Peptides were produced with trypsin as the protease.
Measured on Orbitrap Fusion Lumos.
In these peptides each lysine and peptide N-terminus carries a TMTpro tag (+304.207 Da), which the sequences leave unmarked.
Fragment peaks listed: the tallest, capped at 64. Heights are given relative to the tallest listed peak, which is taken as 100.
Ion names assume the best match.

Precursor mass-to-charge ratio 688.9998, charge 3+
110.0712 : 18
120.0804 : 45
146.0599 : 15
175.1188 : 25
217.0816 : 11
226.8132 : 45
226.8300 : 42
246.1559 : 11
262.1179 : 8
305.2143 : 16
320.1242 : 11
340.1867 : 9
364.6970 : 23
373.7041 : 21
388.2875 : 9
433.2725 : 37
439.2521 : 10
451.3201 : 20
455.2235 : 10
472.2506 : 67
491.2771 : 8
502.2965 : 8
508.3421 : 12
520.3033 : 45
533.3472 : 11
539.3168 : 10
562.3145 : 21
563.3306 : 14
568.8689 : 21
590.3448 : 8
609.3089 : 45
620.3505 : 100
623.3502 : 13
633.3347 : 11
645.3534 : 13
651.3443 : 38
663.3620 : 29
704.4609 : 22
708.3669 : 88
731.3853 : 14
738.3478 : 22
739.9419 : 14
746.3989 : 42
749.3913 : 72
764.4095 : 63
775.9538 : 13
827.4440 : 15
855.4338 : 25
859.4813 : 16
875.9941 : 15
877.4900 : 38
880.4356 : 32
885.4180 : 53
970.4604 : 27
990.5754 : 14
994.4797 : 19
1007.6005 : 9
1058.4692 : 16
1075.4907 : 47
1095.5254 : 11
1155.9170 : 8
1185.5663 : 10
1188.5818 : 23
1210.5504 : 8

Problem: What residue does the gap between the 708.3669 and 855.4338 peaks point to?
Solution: The peaks are 147.0669 apart, matching phenylalanine (F) with residue mass 147.0684.

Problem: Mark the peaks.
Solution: 120.0804 imm. F, 175.1188 y1, 217.0816 int DT, 246.1559 y2, 262.1179 int GGF, 305.2143 tag ion, 320.1242 int GFD, 433.2725 b1, 502.2965 b2-18, 520.3033 b2, 563.3306 y5, 620.3505 y6, 623.3502 a3, 633.3347 b3-18, 651.3443 b3, 708.3669 b4, 731.3853 y7-18, 749.3913 y7, 827.4440 a5, 855.4338 b5, 880.4356 y8, 970.4604 b6, 994.4797 y9, 1095.5254 y10, 1210.5504 y11

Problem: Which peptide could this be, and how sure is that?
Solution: {"QSMGFDTNMEGGFLAR": 0.99}

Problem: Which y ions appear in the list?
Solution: y1, y2, y5, y6, y7, y8, y9, y10 and y11.

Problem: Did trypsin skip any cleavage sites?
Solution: Missed sites: 0.

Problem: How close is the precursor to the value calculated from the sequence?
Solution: Against the calculated m/z of 688.9983, the error is +2.2 ppm.